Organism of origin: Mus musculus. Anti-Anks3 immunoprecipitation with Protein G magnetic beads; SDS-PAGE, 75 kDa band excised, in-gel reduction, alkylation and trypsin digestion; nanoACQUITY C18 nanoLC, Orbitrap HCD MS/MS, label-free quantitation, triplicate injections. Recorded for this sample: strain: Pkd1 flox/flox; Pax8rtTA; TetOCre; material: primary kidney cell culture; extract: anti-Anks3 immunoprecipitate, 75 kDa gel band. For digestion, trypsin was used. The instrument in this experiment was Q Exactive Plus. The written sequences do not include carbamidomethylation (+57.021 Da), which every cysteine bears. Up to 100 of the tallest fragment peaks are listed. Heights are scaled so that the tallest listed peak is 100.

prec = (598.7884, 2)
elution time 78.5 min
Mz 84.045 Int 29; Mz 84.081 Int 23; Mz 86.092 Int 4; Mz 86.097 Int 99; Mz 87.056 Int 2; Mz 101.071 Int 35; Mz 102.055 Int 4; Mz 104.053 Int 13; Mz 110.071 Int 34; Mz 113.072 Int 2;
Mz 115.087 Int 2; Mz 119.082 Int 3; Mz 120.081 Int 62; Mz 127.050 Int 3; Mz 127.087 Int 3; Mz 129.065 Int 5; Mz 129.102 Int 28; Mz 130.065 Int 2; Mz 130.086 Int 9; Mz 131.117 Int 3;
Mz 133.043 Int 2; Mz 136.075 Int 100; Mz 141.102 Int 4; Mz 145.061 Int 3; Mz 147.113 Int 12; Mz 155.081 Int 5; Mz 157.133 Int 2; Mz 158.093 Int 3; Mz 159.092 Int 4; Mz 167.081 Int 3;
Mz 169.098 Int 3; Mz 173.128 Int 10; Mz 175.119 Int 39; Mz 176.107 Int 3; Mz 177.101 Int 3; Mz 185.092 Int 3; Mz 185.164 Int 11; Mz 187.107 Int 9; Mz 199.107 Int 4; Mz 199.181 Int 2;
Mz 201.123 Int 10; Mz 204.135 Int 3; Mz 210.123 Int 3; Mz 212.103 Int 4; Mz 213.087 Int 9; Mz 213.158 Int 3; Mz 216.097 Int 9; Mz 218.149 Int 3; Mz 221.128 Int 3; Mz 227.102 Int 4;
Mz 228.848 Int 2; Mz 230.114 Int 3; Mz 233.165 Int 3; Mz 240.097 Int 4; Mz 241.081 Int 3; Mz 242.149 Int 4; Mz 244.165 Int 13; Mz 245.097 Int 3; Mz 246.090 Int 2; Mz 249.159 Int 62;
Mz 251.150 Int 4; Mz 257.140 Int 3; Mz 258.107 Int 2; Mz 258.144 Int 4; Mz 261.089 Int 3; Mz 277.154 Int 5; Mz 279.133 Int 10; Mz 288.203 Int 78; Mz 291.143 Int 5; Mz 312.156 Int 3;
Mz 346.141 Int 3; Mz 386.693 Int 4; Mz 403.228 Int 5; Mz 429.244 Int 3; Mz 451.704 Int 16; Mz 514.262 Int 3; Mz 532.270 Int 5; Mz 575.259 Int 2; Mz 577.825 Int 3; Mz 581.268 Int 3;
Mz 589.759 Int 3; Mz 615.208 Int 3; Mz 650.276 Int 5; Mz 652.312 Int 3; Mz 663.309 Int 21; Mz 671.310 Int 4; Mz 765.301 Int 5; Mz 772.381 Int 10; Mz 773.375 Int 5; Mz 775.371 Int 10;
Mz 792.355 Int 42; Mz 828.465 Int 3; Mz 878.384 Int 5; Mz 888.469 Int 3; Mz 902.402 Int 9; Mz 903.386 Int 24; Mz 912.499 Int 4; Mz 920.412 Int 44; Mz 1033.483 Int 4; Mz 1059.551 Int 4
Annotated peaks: y(1) +R 175.119; y(2) +L 288.203; y(3) +D 403.228; y(4) +E 532.270; y(5) +M 663.309; y(6) +E 792.355; y(7) +Q 920.412; y(8) +L 1033.483; b(2) +YL 277.154; y(1)-NH3 158.093; y(4)-H2O 514.262; y(7)-H2O 902.402; y(7)-NH3 903.386; y(7)-H2O++ 451.704; a(2) 249.159; internal-QE-CO 230.114; internal-QE-H2O 240.097; internal-LQ 242.149; internal-QE 258.107; internal-EM 261.089; immonium E-H2O 84.045; immonium L/I 86.097; immonium Q 101.071; immonium E 102.055; immonium M 104.053; immonium Y 136.075
Best hit: YLQEMEDLR
Assignment confidence: 90%
Modified residues: none
Molecular formula: C51H81N13O18S
Calculated monoisotopic mass: 1195.5543 Da
Error: +6.6 ppm
Matched intensity: 59%
Bonds covered: 8 of 8
Protein match: Caspase recruitment domain-containing protein 10 (Card10, P58660)
Species: Mus musculus
Observed mass: 1195.562 Da
Order not shown by the fragments: none